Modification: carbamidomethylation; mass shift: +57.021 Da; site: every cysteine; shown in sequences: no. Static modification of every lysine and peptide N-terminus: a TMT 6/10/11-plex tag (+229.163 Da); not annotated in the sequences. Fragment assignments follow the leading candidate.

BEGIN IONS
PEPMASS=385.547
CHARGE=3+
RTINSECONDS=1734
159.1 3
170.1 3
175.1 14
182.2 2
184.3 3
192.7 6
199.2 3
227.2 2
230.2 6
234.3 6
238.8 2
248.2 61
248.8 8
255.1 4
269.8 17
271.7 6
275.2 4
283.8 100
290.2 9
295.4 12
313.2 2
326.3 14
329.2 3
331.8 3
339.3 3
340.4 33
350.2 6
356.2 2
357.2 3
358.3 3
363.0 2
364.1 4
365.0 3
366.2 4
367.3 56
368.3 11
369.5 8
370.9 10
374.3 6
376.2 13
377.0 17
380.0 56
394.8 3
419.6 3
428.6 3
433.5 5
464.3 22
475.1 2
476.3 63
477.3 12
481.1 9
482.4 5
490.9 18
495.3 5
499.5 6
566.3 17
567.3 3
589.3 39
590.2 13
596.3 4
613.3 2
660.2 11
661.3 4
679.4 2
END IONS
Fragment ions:
159.1,imm W
175.1,y1
248.2,b2++
283.8,b3++
290.2,y2
295.4,y4++
340.4,b4++
367.3,b1
368.3,b1 isotope
394.8,y6++
476.3,y3
490.9,b6++
495.3,b2
566.3,b3
567.3,b3 isotope
589.3,y4
590.2,y4 isotope
660.2,y5
661.3,y5 isotope
679.4,b4
What it could be:
- HQALWDR	confident, 99%
Modified residues: only the fixed ones | Formula: C49[13C]4H80N15[15N]O13 | Theoretical neutral mass: 1153.6195 Da | Cleavages seen: 6 of 6 | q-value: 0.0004 | Organism: Homo sapiens | Residues whose order the peaks leave open: none

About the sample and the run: Sample organism: Homo sapiens. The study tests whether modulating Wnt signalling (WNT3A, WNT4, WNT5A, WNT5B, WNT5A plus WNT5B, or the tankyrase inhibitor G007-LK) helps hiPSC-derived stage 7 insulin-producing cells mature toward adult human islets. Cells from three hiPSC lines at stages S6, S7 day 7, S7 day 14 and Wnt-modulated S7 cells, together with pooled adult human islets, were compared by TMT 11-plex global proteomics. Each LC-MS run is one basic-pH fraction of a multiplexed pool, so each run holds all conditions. Sample conditions: run type: fraction series; material: hiPSC-derived pancreatic endocrine cells and adult pancreatic islets (mixed in TMT pool); extract: basic pH reversed-phase peptide fraction. The proteins were cleaved with trypsin. Data were collected with CID fragmentation on Orbitrap Fusion. Fragments were measured at unit resolution, so match them within 0.5 m/z.